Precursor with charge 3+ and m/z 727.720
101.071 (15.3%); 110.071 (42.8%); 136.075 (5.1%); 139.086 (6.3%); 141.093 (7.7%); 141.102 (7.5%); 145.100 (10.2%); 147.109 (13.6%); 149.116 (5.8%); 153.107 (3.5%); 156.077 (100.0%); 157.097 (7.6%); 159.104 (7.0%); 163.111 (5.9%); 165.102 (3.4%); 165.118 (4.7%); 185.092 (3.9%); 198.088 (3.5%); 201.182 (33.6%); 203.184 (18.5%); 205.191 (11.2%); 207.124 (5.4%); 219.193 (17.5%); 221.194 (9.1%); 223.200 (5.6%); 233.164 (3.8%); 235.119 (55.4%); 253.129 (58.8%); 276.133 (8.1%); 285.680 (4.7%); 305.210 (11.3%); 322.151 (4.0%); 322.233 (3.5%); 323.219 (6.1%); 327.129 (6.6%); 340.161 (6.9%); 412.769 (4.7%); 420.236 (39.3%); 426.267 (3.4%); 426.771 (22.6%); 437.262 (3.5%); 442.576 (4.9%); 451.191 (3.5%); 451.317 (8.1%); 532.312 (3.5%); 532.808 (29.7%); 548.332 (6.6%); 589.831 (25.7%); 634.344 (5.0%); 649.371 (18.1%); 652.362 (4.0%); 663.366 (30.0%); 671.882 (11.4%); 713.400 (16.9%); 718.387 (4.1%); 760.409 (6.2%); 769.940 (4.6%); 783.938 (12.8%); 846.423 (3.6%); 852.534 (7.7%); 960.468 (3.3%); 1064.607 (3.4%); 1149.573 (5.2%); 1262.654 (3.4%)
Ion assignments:
ion	m/z
y1	156.08
y2	253.13
y3	340.16
b1	420.24
b2	852.53
b2++	426.77
b4	1064.61
b4++	532.81
b5++	589.83
b6++	663.37
b8++	783.94
y2-H2O	235.12
y3-H2O	322.15
y4-NH3	451.19
b7-H2O++	718.39
SP-CO internal	157.10
SP internal	185.09
FQ internal	276.13
PDN internal	327.13
imm. Q	101.07
imm. H	110.07
cleaved tag	305.21
Peptide call: [iTRAQ8plex]-DK[iTRAQ8plex]PDNFQLFQSPH (confidence 0.99)
Molecular formula: C85[13C]14H149N25[15N]2O28
Theoretical neutral mass: 2180.1476 Da
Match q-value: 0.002
Termini: one end was not made by the enzyme
Order taken from the database: P3-D4, Q7-L8, F9-Q10

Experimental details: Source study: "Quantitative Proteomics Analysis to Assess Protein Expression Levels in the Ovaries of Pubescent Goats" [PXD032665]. Sample source (organism): Capra hircus. Recorded for this sample: strain: Anhui white goat; material: ovary; itraq mix: prepubertal and pubertal ovaries. Digestion of the proteins employed trypsin. Instrument used: Q Exactive HF.